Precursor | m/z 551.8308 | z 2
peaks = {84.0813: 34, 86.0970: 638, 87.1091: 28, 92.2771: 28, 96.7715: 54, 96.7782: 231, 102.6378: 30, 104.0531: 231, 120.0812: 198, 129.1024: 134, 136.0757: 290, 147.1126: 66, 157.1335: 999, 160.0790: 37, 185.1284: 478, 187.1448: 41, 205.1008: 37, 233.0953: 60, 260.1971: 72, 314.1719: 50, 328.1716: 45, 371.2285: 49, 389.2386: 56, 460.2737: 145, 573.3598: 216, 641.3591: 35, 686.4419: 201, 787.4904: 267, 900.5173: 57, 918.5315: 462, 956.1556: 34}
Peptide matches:
#1 AIMTLLAELK - almost certain
Mods: none; Elemental formula: C50H91N11O14S; Calculated monoisotopic mass: 1101.6468 Da; Error: +0.3 ppm; Cleavages seen: 8 of 9; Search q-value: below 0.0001; Precursor neutral mass: 1101.647 Da; Residues the ladder does not order: A1-I2
Marked peaks: 84.0813 K-17 immonium; 86.0970 L/I immonium; 104.0531 M immonium; 129.1024 y1-18; 147.1126 y1; 157.1335 a2; 185.1284 b2; 205.1008 internal MT-28; 233.0953 internal MT; 260.1971 y2; 314.1719 internal LAE; 371.2285 y3-18; 389.2386 y3; 460.2737 y4; 573.3598 y5; 686.4419 y6; 787.4904 y7; 900.5173 y8-18; 918.5315 y8

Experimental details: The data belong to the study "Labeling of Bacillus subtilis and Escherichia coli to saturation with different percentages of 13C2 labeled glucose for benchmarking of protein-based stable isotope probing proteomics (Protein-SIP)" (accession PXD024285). Species listed for the study: Escherichia coli and Bacillus subtilis subsp. subtilis 6051-HGW. The sample: strain: ATCC 6051; material: cells; medium: Bacillus minimal medium with glucose; treatment: glucose-2-13C labeling; dose: 0% 13C2 glucose (natural abundance). Peptides were generated by digestion with trypsin. For these measurements the instrument was Q Exactive Plus and fragmentation was done by HCD.